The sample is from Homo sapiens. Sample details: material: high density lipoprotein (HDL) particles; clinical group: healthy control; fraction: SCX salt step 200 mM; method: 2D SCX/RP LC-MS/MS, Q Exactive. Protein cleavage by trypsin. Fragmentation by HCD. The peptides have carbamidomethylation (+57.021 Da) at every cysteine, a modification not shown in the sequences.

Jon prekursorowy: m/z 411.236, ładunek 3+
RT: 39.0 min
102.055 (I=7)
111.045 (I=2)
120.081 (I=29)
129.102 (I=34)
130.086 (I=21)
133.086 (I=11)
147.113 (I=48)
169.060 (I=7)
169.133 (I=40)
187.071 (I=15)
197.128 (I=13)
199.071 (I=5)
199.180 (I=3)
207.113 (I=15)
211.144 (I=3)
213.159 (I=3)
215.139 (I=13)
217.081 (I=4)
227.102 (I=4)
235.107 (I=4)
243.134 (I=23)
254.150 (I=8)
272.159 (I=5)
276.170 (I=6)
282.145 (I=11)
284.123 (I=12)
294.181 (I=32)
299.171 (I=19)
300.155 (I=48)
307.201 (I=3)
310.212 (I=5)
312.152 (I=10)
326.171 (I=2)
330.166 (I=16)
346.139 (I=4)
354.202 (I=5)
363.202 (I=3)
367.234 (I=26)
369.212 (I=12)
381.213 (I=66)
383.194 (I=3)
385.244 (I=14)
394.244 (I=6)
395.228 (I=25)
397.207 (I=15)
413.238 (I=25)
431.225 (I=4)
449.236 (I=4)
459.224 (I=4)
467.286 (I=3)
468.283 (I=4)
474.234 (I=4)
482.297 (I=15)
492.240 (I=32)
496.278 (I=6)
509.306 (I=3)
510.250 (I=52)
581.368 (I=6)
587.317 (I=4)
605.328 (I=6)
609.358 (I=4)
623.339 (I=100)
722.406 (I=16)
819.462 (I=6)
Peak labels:
m/z 147.11: y1 +K
m/z 294.18: y2 +F
m/z 381.21: y3 +S
m/z 510.25: y4 +E
m/z 623.34: y5 +L
m/z 722.41: y6 +V
m/z 819.46: y7 +P
m/z 187.07: b2 +Q(deam)G
m/z 300.16: b3 +L
m/z 413.24: b4 +L
m/z 609.36: b6 +PV
m/z 129.10: y1-H2O
m/z 130.09: y1-NH3
m/z 276.17: y2-H2O
m/z 363.20: y3-H2O
m/z 492.24: y4-H2O
m/z 605.33: y5-H2O
m/z 169.06: b2-H2O
m/z 282.15: b3-H2O
m/z 395.23: b4-H2O
m/z 102.06: a1
m/z 272.16: a3
m/z 385.24: a4
m/z 581.37: a6
m/z 169.13: int. PV-CO
m/z 197.13: int. PV
m/z 199.07: int. ES-H2O
m/z 207.11: int. SF-CO
m/z 211.14: int. LP
m/z 213.16: int. VL
m/z 215.14: int. LE-CO
m/z 217.08: int. ES
m/z 235.11: int. SF
m/z 243.13: int. LE
m/z 310.21: int. LPV
m/z 312.15: int. LES-H2O
m/z 330.17: int. LES
m/z 120.08: imm. F
Possible sequences:
1) Q(deam)GLLPVLESFK, probability 0.99
Modified residues: deamidation on Q1 | Elemental formula: C58H94N12O17 | Theoretical neutral mass: 1230.6860 Da | Intensity explained: 81% | Cleavages seen: 9 of 10 | Organism: Homo sapiens